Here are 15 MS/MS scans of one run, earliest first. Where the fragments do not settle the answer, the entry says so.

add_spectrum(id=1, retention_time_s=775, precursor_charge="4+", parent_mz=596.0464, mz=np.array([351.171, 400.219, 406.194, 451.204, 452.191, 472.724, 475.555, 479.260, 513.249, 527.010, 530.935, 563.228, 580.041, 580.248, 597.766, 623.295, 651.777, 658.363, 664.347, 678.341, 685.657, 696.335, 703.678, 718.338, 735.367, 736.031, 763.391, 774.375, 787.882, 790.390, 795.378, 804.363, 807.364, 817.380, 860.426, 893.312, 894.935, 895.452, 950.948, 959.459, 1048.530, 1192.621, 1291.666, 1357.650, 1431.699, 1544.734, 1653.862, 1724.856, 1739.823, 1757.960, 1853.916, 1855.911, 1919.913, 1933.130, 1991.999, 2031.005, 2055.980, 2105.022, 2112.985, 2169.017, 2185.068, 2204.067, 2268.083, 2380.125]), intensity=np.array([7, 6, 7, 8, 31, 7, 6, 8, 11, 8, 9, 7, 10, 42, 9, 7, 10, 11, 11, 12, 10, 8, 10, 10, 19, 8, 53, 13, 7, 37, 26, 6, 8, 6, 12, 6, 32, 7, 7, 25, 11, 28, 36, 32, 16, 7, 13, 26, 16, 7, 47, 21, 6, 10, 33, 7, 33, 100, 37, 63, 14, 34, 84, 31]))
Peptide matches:
- IVGGHEAQPHSRPYM(ox)ASLQMR | 45%
- IVGGHEAQPHSRPYMASLQM(ox)R | 25%
The fragments leave the site open.
Peak annotations, assuming the first: [(400.219, "ASLQ internal"), (664.347, "b7"), (678.341, "y11^2"), (685.657, "y17^3"), (763.391, "y13-CH4SO^2"), (774.375, "b8-H2O"), (795.378, "y13^2"), (894.935, "y15^2"), (950.948, "y16-NH3^2"), (959.459, "y16^2"), (1048.530, "y9-CH4SO"), (1291.666, "y11-CH4SO"), (1853.916, "y16-CH4SO"), (2105.022, "y19-CH4SO"), (2169.017, "y19"), (2268.083, "y20")]

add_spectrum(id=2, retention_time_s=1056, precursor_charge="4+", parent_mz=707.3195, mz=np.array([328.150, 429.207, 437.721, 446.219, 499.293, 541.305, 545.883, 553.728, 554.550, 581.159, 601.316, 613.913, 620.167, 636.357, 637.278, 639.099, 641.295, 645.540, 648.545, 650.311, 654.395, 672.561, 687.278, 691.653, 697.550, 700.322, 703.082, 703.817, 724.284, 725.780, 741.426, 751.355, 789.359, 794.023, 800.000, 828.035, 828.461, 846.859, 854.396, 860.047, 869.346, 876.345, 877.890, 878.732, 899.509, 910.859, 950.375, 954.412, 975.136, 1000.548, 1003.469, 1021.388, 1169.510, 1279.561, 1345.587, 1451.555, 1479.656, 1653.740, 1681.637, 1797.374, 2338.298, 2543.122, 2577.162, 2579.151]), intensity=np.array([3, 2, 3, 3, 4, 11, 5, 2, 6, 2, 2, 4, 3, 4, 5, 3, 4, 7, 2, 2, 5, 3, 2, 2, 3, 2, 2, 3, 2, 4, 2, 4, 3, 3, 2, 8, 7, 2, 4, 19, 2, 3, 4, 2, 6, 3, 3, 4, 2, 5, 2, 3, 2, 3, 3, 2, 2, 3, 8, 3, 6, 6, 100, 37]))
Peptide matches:
- FTPTETNKAEQ(deam)C(cam)C(cam)EETASSISLHGK | 70%
- FTPTETN(deam)KAEQC(cam)C(cam)EETASSISLHGK | 15%
The fragments leave the site open.
Peak annotations, assuming the first: [(429.207, "b4-H2O"), (541.305, "y5"), (654.395, "y6"), (741.426, "y7"), (794.023, "y21^3"), (828.461, "y8"), (860.047, "y23^3"), (899.509, "y9"), (954.412, "y17^2"), (1000.548, "y10")]

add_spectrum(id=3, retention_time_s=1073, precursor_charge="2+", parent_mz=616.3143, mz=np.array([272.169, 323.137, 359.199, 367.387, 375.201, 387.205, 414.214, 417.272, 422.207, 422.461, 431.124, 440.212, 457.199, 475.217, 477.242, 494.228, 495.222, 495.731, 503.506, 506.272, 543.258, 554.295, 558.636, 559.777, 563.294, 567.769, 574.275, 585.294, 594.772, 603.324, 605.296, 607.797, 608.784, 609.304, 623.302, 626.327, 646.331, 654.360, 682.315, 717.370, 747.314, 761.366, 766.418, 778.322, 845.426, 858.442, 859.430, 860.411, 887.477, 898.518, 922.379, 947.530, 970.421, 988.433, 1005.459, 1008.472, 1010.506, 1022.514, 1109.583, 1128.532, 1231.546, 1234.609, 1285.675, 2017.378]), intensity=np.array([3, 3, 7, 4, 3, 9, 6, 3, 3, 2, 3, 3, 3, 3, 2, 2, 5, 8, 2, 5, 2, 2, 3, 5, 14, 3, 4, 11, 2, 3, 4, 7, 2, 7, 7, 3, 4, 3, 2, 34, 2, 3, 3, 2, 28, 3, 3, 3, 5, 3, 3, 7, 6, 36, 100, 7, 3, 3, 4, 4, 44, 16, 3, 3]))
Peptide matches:
- LIC(cam)QAT(-h2o)GFSPR | 90%
PTMs: carbamidomethylation on C3 and dehydration on T6
Elemental formula: C54H86N16O15S
Bonds covered: 9 of 10
Peak annotations: [(272.169, "y2"), (359.199, "y3"), (387.205, "b3"), (414.214, "y8-H2O^2"), (494.228, "y9-H2O^2"), (506.272, "y4"), (559.777, "y10^2"), (563.294, "y5"), (607.797, "precursor-NH3^2"), (646.331, "y6"), (717.370, "y7"), (845.426, "y8"), (988.433, "y9-NH3"), (1005.459, "y9")]

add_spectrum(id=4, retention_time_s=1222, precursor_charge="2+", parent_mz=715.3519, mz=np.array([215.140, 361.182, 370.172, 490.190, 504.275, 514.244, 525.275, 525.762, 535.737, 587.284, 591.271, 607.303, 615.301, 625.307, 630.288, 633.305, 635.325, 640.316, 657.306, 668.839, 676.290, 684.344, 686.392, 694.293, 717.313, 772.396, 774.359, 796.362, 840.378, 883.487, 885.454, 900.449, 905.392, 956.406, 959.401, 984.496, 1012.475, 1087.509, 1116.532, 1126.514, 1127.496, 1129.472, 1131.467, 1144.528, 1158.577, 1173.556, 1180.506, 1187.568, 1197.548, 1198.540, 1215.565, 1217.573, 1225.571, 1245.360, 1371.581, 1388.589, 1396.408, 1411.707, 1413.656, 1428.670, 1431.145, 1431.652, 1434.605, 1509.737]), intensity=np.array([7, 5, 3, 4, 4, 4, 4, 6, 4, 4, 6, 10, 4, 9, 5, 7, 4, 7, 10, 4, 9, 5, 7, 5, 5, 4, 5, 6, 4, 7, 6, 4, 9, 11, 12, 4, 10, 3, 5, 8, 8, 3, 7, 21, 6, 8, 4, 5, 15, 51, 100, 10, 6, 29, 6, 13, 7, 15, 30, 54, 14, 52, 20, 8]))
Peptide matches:
- QKPDGVFQEDAPV | 85%
PTMs: none
Elemental formula: C63H96N16O22
Bonds covered: 5 of 12
Source protein: Complement C3 (C3, P01024)
Protein positions: 1112-1124
Organism: Homo sapiens
Peak annotations: [(215.140, "y2"), (772.396, "b7"), (900.449, "b8"), (1012.475, "b9-NH3"), (1116.532, "a10"), (1126.514, "b10-H2O"), (1127.496, "b10-NH3"), (1144.528, "b10"), (1173.556, "y11"), (1187.568, "a11"), (1197.548, "b11-H2O"), (1198.540, "b11-NH3"), (1215.565, "b11")]

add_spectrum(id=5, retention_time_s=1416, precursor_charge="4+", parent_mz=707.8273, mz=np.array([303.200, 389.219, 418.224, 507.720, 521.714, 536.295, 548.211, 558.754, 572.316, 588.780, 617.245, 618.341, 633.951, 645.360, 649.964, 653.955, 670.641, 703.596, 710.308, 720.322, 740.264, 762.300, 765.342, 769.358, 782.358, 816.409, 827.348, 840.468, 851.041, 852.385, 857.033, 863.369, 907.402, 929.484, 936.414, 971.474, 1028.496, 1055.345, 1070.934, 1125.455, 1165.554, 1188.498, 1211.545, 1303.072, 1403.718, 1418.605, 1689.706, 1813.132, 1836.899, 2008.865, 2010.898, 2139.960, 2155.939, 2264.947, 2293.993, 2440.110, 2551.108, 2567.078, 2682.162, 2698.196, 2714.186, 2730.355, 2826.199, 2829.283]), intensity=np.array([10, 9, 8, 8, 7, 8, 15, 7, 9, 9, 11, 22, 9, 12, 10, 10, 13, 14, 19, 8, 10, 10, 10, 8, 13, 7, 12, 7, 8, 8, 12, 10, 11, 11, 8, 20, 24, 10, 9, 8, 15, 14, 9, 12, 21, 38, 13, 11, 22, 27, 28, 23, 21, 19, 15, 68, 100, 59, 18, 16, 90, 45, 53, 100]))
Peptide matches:
- LFQFHFHW(diox)GSTNEHGSEHTVDGVK | 80%
Peak annotations: [(303.200, "y3"), (389.219, "b3"), (418.224, "y4"), (536.295, "b4"), (618.341, "y6"), (936.414, "y17^2"), (971.474, "y9"), (1028.496, "y10"), (1165.554, "y11"), (1211.545, "y21-H2O^2"), (2008.865, "y18"), (2155.939, "y19"), (2293.993, "b19-H2O"), (2551.108, "y22-NH3"), (2682.162, "b23"), (2698.196, "y23-NH3")]

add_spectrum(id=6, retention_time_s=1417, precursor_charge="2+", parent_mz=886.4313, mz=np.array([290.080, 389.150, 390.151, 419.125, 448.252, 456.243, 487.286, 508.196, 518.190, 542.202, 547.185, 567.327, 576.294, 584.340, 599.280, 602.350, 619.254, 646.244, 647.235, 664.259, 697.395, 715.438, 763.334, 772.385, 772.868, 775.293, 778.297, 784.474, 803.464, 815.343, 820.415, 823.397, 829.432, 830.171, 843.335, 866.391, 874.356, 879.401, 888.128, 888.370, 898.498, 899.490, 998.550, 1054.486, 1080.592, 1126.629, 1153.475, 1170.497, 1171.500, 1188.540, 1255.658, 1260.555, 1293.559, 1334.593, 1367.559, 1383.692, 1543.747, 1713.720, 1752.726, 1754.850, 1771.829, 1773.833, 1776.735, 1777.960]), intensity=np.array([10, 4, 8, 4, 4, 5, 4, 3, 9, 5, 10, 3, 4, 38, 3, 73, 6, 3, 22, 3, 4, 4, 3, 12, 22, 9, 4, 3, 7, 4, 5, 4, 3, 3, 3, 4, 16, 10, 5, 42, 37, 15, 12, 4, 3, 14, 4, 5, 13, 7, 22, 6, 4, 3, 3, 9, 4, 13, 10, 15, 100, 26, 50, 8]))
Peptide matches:
- DIC(cam)EEQVNS(-h2o)LPGSITK | 75%
Peak annotations: [(389.150, "b3"), (419.125, "C(cam)EE internal"), (456.243, "PGSIT internal"), (487.286, "y5-H2O"), (518.190, "b4"), (547.185, "C(cam)EEQ internal"), (584.340, "y6-H2O"), (602.350, "y6"), (647.235, "b5"), (715.438, "y7"), (772.385, "y14^2"), (775.293, "b6"), (820.415, "y15-NH3^2"), (874.356, "b7"), (898.498, "y9"), (1153.475, "b10-NH3"), (1170.497, "b10"), (1383.692, "y13"), (1543.747, "y14")]

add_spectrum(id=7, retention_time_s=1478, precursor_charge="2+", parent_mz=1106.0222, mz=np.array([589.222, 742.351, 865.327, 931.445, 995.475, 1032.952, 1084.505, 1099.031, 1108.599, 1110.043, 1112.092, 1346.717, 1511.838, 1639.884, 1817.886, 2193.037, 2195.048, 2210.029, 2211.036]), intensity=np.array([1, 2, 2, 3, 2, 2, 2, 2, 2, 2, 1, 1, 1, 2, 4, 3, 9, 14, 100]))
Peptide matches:
- C(pyrocam)IHPC(cam)IITEENMNKNNIK | 40%
Peak annotations: [(1032.952, "b17^2"), (1817.886, "y15"), (2211.036, "precursor")]

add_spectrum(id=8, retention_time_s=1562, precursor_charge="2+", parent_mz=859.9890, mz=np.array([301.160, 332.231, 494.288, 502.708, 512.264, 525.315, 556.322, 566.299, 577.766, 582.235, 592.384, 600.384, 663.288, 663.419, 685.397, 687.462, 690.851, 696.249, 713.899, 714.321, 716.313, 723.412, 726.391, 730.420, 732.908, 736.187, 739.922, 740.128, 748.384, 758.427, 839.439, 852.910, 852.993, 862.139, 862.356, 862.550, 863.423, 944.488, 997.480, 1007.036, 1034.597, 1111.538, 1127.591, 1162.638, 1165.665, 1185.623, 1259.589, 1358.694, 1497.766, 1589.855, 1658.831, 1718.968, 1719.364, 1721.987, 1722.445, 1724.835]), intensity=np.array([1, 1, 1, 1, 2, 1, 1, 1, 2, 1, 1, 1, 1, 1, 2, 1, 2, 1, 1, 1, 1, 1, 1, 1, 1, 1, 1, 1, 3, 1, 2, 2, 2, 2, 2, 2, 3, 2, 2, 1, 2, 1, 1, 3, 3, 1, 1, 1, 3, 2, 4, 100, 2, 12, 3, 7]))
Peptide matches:
- KVESLQEEIAFLK(cam)K | 25%
- KVESLQEEIAFLKK(cam) | 15%
The fragments leave the site open.
Peak annotations, assuming the first: [(332.231, "y2"), (592.384, "y4"), (663.419, "y5"), (685.397, "b6"), (1034.597, "y8"), (1127.591, "b10"), (1162.638, "y9"), (1718.968, "precursor")]

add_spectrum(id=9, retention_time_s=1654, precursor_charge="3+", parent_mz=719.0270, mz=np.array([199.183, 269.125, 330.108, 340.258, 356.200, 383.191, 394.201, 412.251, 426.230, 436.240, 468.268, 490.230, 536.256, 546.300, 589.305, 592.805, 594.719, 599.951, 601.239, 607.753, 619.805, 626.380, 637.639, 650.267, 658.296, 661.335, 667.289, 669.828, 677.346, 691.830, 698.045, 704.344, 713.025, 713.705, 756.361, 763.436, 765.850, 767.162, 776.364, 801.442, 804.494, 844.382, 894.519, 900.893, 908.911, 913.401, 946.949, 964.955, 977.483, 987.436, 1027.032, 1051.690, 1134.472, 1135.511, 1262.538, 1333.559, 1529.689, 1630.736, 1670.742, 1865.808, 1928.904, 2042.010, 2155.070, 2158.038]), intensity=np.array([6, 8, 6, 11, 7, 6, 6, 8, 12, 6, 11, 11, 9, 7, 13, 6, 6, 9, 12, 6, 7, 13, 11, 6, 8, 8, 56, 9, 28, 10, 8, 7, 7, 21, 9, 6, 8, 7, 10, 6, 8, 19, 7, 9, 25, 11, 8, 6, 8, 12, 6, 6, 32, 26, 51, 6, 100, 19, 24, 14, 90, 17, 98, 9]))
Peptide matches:
- ILLQGTPVAQM(ox)T(-h2o)EDAVDAER | 35%
- ILLQGTPVAQM(ox)TED(-h2o)AVDAER | 25%
- ILLQGTPVAQM(ox)TE(-h2o)DAVDAER | 20%
The fragments leave the site open.
Peak annotations, assuming the first: [(199.183, "a2"), (340.258, "b3"), (490.230, "y4"), (626.380, "b6"), (667.289, "y12^2"), (713.025, "precursor-H2O^3"), (804.494, "b8-H2O"), (844.382, "y16^2"), (964.955, "y18^2"), (987.436, "y9"), (1134.472, "y10"), (1262.538, "y11"), (1333.559, "y12"), (1529.689, "y14"), (1630.736, "y15"), (1670.742, "y16-NH3"), (1928.904, "y18"), (2042.010, "y19"), (2155.070, "precursor")]

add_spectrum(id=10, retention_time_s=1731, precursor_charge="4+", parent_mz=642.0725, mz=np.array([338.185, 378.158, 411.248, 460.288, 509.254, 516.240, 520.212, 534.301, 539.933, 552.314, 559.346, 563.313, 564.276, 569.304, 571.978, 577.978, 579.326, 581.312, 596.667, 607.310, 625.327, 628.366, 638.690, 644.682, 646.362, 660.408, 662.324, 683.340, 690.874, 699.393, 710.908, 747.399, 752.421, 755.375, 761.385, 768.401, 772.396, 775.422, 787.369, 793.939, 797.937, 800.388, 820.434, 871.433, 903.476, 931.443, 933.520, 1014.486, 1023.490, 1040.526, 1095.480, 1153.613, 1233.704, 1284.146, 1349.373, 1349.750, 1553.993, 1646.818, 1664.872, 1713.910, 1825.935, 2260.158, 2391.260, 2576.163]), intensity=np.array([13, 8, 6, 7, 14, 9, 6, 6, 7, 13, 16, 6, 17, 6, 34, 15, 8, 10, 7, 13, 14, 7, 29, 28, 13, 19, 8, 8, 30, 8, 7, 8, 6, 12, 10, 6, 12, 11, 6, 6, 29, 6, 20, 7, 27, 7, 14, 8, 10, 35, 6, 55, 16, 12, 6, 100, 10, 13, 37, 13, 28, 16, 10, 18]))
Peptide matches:
- QKPDGVFQ(deam)EDAPVIHQEMIGGLR | 60%
- QKPDGVFQEDAPVIHQEMIGGLR at M+1 | 25%
A deamidated peptide is hard to tell from a heavier isotope of the unmodified one.
Source protein: Complement C3 (C3, P01024)
Protein positions: 1112-1134
Organism: Homo sapiens
Peak annotations, assuming the first: [(516.240, "PDGVF internal"), (607.310, "b6-H2O"), (625.327, "b6"), (646.362, "y6"), (755.375, "b7-NH3"), (768.401, "y14^2"), (772.396, "b7"), (775.422, "y7"), (903.476, "y8"), (1023.490, "y9-NH3"), (1040.526, "y9"), (1153.613, "y10"), (1349.750, "y12"), (1646.818, "y15-H2O"), (1664.872, "y15")]

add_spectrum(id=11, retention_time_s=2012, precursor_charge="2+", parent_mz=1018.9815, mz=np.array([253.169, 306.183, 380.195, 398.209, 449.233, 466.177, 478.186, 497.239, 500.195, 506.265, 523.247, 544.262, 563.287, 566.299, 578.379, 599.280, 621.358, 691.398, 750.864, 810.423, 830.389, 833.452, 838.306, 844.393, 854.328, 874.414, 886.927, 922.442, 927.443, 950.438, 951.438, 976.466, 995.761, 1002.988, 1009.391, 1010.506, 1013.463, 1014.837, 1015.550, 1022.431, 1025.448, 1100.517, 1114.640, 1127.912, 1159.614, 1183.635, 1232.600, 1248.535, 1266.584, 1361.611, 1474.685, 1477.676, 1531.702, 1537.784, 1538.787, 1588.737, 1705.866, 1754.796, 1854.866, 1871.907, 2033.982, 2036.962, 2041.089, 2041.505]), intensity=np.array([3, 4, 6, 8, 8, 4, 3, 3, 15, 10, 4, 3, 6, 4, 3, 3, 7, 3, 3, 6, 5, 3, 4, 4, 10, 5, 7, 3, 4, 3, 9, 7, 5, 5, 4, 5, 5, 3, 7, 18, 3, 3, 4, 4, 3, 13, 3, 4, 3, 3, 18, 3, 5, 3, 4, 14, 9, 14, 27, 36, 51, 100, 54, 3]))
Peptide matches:
- THTC(cam)PPC(cam)PAPELLGGPSVF | 99%
PTMs: carbamidomethylation on C4 and carbamidomethylation on C7
Elemental formula: C90H137N23O27S2
Bonds covered: 10 of 18
Peak annotations: [(449.233, "y4"), (500.195, "b4"), (506.265, "y5"), (563.287, "y6"), (854.328, "b7"), (886.927, "b17^2"), (927.443, "b18-H2O^2"), (1015.550, "y10"), (1022.431, "b9"), (1183.635, "y12"), (1248.535, "b11"), (1361.611, "b12"), (1474.685, "b13"), (1531.702, "b14"), (1537.784, "y15"), (1538.787, "y15 iso1"), (1588.737, "b15"), (1754.796, "b17-H2O"), (1871.907, "b18"), (2036.962, "precursor")]

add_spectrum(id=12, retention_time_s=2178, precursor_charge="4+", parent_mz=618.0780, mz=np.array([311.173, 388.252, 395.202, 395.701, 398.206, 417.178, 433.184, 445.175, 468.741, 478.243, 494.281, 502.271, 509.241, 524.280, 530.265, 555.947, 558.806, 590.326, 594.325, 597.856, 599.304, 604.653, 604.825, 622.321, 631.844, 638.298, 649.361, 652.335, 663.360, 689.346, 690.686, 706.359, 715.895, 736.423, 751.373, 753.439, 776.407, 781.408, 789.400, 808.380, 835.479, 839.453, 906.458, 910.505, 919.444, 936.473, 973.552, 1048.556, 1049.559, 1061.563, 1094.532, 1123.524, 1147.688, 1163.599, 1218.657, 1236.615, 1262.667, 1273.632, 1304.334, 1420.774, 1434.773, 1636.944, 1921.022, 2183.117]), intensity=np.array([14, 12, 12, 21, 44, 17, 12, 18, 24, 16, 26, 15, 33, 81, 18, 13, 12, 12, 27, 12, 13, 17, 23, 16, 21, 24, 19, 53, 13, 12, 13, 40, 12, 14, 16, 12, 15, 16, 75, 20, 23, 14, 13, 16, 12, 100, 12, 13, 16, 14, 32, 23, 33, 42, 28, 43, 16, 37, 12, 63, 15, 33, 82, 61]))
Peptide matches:
- TKLEEH(cam)LEGIVNIFHQYSVR | 25%
- TK(cam)LEEHLEGIVNIFHQYSVR | 20%
- TKLEE(cam)HLEGIVNIFHQYSVR | 10%
- TKLE(cam)EHLEGIVNIFHQYSVR | 10%
The fragments leave the site open.
Peak annotations, assuming the first: [(395.202, "y6^2"), (398.206, "b6^2"), (468.741, "y7^2"), (524.280, "y4"), (631.844, "y10^2"), (652.335, "y5"), (781.408, "y13^2"), (789.400, "y6"), (919.444, "y7-NH3"), (936.473, "y7"), (1049.559, "y8"), (1094.532, "b9"), (1163.599, "y9"), (1262.667, "y10")]

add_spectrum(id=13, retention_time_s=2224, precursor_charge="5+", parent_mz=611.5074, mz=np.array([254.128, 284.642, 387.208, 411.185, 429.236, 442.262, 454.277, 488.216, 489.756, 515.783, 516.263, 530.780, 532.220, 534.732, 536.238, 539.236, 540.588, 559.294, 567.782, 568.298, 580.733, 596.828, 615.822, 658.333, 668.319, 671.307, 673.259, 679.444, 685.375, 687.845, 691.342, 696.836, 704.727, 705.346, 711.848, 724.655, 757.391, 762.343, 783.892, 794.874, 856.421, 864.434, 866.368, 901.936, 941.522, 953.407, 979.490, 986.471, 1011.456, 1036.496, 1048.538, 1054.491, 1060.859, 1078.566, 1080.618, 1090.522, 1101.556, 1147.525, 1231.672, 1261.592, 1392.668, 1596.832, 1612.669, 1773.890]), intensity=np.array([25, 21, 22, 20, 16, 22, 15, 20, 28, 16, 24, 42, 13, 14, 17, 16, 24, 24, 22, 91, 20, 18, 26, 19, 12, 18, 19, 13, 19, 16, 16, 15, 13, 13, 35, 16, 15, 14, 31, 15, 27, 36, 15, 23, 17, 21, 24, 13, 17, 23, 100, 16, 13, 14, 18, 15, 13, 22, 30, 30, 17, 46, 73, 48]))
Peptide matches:
- VADALTNAVAHVDDMPNALSALSDLH(cam)AHK | 15%
- VADALTNAVAHVDDMPNALSALSDLHAH(cam)K | 15%
- VADALTNAVAHVDDMPNALSALSD(cam)LHAHK | 5%
The fragments leave the site open.
Peak annotations, assuming the first: [(515.783, "y9-H2O^2"), (516.263, "y9-NH3^2"), (559.294, "y10-H2O^2"), (568.298, "y10^2"), (615.822, "y11-H2O^2"), (668.319, "b7-NH3"), (687.845, "b14-H2O^2"), (696.836, "b14^2"), (757.391, "y14-NH3^2"), (762.343, "b15^2"), (864.434, "y7"), (1048.538, "y9"), (1392.668, "b14")]

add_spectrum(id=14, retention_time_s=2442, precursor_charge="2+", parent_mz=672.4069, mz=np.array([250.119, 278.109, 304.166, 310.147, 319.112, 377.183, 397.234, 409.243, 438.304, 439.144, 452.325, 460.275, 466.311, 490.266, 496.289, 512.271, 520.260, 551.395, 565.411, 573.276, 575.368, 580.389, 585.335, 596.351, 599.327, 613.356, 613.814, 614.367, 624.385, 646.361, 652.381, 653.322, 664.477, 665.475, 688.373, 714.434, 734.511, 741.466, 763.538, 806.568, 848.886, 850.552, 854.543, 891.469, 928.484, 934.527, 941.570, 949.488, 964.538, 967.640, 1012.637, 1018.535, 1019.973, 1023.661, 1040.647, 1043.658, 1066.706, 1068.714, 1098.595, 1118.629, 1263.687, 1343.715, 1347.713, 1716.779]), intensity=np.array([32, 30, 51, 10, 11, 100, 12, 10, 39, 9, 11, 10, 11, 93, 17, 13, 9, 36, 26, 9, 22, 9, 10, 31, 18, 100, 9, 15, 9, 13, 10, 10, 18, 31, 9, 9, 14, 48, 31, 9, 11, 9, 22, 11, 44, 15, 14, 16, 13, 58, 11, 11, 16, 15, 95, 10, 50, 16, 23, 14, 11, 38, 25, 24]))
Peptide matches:
- (cam)-GYVIIKPLVWV | 70%
Peak annotations: [(250.119, "a2"), (278.109, "b2"), (304.166, "y2"), (377.183, "b3"), (438.304, "KPLV internal"), (452.325, "IIKP internal"), (490.266, "b4"), (496.289, "PLVW internal"), (585.335, "b5-H2O"), (741.466, "y6"), (854.543, "y7"), (941.570, "b8"), (967.640, "y8"), (1040.647, "b9"), (1066.706, "y9")]

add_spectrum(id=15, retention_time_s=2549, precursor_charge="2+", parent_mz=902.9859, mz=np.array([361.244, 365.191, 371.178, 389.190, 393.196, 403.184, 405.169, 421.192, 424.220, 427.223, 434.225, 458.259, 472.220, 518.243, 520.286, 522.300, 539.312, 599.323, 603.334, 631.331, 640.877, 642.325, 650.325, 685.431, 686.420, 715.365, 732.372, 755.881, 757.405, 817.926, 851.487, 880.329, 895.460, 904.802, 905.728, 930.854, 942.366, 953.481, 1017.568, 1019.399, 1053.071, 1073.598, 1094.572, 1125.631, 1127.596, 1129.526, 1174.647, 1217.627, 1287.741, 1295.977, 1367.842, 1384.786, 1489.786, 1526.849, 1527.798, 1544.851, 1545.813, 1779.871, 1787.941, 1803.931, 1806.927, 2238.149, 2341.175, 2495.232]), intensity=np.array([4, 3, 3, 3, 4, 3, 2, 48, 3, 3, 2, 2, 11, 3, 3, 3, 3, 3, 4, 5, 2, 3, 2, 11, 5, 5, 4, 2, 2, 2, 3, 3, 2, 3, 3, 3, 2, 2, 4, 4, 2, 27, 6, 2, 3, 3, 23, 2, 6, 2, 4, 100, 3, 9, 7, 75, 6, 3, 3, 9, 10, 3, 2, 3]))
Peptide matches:
- FIC(cam)PLTGLW(diox)PINTLK | 40%
Peak annotations: [(361.244, "y3"), (371.178, "IC(cam)P internal"), (393.196, "a3"), (403.184, "b3-H2O"), (421.192, "b3"), (458.259, "y4-NH3"), (472.220, "C(cam)PLT internal"), (518.243, "b4"), (603.334, "a5"), (631.331, "b5"), (685.431, "y6"), (732.372, "b6"), (1073.598, "y9"), (1174.647, "y10"), (1287.741, "y11"), (1384.786, "y12"), (1527.798, "y13-NH3")]

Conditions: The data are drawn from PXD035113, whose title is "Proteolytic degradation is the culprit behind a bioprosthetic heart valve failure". Sample species: Homo sapiens. Cleaved with trypsin. Source instrument: maXis.